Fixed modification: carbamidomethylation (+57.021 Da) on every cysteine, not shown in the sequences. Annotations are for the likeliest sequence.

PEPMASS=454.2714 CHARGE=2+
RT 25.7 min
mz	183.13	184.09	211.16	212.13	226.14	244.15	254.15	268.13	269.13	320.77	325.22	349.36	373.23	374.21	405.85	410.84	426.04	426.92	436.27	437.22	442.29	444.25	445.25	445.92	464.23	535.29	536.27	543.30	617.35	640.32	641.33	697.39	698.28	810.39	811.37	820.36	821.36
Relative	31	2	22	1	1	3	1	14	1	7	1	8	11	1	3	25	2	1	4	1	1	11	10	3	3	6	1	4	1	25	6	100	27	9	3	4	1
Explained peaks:
  373.23 y3 +PTR
  444.25 y4 +A
  543.30 y5 +V
  640.32 y6 +P
  320.77 y6++
  697.39 y7 +G
  349.36 y7++
  810.39 y8 +L
  405.85 y8++
  211.16 b2 +PL
  268.13 b3 +G
  464.23 b5 +PV
  535.29 b6 +A
  183.13 a2
  436.27 a5
  374.21 y3 isotope
  536.27 b6 isotope
  641.33 y6 isotope
  698.28 y7 isotope
  811.37 y8 isotope
Likeliest peptide: PLGPVAPTR
How sure: 0.99
Modified residues: none | Elemental formula: C41H70N12O11 | Theoretical neutral mass: 906.5287 Da | Precursor mass error: -0.5 ppm | Explained intensity: 83% | Bond coverage: 6 of 8 | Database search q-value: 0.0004 | Specificity: one end was not made by the enzyme

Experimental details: The sample: run type: standard; material: synthetic tryptic peptide pool. Instrument and fragmentation method: Orbitrap Fusion ETD, CID. Fragment tolerance: 0.5 m/z. Source: synthetic peptides.